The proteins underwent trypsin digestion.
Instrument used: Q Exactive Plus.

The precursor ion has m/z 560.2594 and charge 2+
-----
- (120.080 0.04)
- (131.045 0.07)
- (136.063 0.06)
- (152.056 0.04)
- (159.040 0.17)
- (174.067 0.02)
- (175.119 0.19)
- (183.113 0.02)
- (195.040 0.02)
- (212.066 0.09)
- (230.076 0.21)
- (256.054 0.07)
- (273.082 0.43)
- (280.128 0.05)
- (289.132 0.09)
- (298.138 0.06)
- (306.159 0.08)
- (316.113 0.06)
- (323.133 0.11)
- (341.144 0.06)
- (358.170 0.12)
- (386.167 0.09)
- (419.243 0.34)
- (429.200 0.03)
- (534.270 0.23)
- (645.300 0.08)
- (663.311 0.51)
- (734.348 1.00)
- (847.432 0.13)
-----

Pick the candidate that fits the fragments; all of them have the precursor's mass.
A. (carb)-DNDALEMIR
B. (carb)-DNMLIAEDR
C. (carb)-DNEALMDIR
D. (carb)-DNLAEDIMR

D = (carb)-DNLAEDIMR. Number of matched b and y ions: 5 for A, 4 for B, 5 for C and 10 for D.

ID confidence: 0.90
Labelled peaks:
734.348 → y(6)
663.311 → y(5)
273.082 → b(2)
419.243 → y(3)
534.270 → y(4)
175.119 → y(1)
159.040 → b(1)
847.432 → y(7)
358.170 → a(3)
289.132 → y(2)-NH3
386.167 → b(3)
306.159 → y(2)
645.300 → y(5)-H2O
131.045 → a(1)
256.054 → b(2)-NH3
316.113 → internal AED
429.200 → internal LAED